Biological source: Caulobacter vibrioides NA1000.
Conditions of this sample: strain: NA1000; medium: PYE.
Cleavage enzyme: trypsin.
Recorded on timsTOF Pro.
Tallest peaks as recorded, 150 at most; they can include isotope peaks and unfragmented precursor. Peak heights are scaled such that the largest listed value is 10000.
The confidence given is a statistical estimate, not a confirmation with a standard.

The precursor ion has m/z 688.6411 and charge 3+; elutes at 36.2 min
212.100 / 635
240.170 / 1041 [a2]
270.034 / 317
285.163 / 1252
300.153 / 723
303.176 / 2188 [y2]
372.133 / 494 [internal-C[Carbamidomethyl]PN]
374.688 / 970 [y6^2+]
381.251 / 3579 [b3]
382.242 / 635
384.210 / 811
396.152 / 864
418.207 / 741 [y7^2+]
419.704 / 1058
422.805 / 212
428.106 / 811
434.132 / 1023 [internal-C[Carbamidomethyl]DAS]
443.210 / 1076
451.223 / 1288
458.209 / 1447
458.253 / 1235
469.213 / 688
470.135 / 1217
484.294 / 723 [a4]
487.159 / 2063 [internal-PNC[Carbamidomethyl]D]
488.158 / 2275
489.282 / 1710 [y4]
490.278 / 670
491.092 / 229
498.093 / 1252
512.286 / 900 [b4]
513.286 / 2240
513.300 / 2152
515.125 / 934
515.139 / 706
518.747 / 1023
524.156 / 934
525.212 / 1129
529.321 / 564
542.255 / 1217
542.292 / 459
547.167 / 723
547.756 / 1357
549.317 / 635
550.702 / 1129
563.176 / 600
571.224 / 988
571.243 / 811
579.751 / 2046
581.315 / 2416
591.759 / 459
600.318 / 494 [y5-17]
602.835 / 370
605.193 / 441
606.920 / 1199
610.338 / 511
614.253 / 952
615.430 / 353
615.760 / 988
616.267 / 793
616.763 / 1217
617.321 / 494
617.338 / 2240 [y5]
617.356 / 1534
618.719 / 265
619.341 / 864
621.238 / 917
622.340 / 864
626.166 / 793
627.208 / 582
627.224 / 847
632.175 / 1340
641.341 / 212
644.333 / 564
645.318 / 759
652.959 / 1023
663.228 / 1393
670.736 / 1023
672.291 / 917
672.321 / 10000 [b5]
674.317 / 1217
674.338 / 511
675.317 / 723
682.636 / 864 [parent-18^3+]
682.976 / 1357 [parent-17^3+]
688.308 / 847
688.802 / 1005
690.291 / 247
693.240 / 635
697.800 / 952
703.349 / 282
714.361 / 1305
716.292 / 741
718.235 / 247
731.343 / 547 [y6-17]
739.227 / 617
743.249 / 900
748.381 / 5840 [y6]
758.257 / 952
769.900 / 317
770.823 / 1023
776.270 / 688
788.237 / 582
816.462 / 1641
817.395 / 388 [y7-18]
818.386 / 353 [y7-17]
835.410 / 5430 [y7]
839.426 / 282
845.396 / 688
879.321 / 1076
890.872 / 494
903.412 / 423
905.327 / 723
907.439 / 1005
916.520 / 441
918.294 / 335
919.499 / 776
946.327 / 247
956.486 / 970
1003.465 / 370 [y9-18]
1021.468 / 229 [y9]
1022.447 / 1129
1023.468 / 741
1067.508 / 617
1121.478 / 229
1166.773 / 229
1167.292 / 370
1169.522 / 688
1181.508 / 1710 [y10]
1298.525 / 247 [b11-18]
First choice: [Carbamidomethyl]-PLLMC[Carbamidomethyl]PNC[Carbamidomethyl]DASMQSVQR
ID confidence: 75%
Other possibilities: n/a